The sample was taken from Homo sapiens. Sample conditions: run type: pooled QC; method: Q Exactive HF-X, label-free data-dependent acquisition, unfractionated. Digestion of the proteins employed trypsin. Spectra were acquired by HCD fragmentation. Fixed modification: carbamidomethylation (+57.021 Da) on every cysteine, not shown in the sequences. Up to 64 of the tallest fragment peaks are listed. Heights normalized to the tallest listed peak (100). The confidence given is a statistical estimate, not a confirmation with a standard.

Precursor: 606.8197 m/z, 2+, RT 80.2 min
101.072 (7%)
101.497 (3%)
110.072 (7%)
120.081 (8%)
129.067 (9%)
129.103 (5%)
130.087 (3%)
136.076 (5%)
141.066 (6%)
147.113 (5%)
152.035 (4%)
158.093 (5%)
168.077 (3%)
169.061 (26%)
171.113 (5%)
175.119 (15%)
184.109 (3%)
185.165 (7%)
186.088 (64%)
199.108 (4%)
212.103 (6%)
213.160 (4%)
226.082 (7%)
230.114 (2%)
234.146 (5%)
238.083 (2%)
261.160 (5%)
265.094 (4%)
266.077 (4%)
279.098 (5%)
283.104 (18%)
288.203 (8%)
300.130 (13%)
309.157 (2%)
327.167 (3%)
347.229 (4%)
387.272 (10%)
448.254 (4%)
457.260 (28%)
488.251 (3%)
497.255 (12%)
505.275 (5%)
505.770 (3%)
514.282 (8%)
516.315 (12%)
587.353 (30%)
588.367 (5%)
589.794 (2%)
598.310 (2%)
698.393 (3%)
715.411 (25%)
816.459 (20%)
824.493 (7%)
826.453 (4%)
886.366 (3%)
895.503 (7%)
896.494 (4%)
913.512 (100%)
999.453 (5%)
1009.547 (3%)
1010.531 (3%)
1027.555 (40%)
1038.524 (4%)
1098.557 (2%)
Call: GQNPTQAEVLR - 99%
Modified residues: none
Calculated mass: 1211.6258 Da
Mass error: -0.8 ppm
Explained intensity: 78%
Bond coverage: 9 of 10
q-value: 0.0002
Organism: Homo sapiens
Observed mass: 1211.625 Da
Residues the ladder does not order: G1-Q2
Matched peaks:
- 101.07: immonium Q
- 158.09: a2
- 168.08: b2-H2O
- 169.06: b2-NH3
- 171.11: PT-CO internal
- 175.12: y1
- 184.11: NP-CO internal
- 185.17: VL-CO internal
- 186.09: b2
- 199.11: PT internal
- 212.10: NP internal
- 213.16: VL internal
- 230.11: TQ internal
- 283.10: b3-NH3
- 288.20: y2
- 300.13: b3
- 309.16: PTQ-H2O internal
- 327.17: PTQ internal
- 387.27: y3
- 448.25: y8-H2O++
- 457.26: y8++
- 505.28: y9-H2O++
- 505.77: y9-NH3++
- 514.28: y9++
- 516.32: y4
- 587.35: y5
- 598.31: precursor-NH3++
- 715.41: y6
- 816.46: y7
- 895.50: y8-H2O
- 913.51: y8
- 1009.55: y9-H2O
- 1010.53: y9-NH3
- 1027.56: y9
- 1038.52: b10